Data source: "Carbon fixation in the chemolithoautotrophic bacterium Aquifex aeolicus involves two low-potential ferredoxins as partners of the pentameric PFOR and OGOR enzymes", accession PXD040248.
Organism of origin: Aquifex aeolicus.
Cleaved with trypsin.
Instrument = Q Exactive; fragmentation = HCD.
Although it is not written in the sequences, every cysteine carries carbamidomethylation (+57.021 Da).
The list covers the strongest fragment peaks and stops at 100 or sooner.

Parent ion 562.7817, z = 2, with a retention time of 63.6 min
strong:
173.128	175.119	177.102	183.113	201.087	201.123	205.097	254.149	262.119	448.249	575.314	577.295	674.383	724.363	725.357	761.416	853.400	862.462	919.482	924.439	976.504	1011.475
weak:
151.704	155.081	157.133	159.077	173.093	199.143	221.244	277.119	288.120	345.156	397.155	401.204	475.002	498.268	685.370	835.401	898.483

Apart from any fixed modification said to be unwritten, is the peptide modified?
Nope.

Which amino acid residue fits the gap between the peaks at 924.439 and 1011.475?
A gap of 87.036 fits serine (S), residue mass 87.032.

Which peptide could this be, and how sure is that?
#1 LSAEFESSVR	very strong, 99%

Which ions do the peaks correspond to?
175.119: y1
448.249: y4
577.295: y5
724.363: y6
853.400: y7
924.439: y8
1011.475: y9
201.123: b2
401.204: b4
835.401: y7-H2O
183.113: b2-H2O
254.149: b3-H2O
173.128: a2
159.077: internal-SA
173.093: internal-AE-CO
201.087: internal-AE
277.119: internal-EF
288.120: internal-SAE
Further peaks fit a co-eluting peptide: FGGTSVGTLER (2+), giving b2 205.097, b3 262.119, y5 575.314, y6 674.383, y7 761.416, y8 862.462, y9 919.482, y10 976.504